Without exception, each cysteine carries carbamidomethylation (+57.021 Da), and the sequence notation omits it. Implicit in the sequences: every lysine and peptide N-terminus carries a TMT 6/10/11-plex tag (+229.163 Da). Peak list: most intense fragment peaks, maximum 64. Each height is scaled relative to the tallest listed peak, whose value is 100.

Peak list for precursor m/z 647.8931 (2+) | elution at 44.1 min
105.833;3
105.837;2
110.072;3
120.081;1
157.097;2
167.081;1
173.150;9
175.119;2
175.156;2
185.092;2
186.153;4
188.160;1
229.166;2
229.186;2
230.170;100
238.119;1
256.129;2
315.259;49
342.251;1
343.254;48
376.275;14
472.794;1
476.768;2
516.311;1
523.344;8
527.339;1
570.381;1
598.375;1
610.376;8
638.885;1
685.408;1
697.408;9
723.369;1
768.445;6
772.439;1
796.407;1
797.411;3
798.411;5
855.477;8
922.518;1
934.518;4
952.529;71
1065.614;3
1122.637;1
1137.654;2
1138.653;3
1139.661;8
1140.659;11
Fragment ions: y1 376.28, y2 523.34, y3 610.38, y4 697.41, y5 768.45, y6 855.48, y7 952.53, y7(2+) 476.77, b1 343.25, b3 527.34, b4 598.38, b5 685.41, b6 772.44, y7-H2O 934.52, a1 315.26, a4 570.38, prec-H2O(2+) 638.89, int(PS-CO) 157.10, int(PS-H2O) 167.08, int(PS) 185.09, int(PSA-H2O) 238.12, int(PSA) 256.13, Imm-F 120.08, intact tag 230.17
Leading candidate: IPSASSFK
Posterior probability: 0.99
Mods: only the fixed ones
Chemical formula: C54[13C]8H101N11[15N]2O16
Calculated monoisotopic mass: 1293.7698 Da
Precursor mass error: +1.4 ppm
Intensity explained: 82%
Measured neutral mass: 1293.772 Da

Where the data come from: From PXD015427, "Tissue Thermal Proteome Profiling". Sampled organism(s): Rattus norvegicus. Proteins were subjected to digestion with trypsin. Measured on Q Exactive (HCD).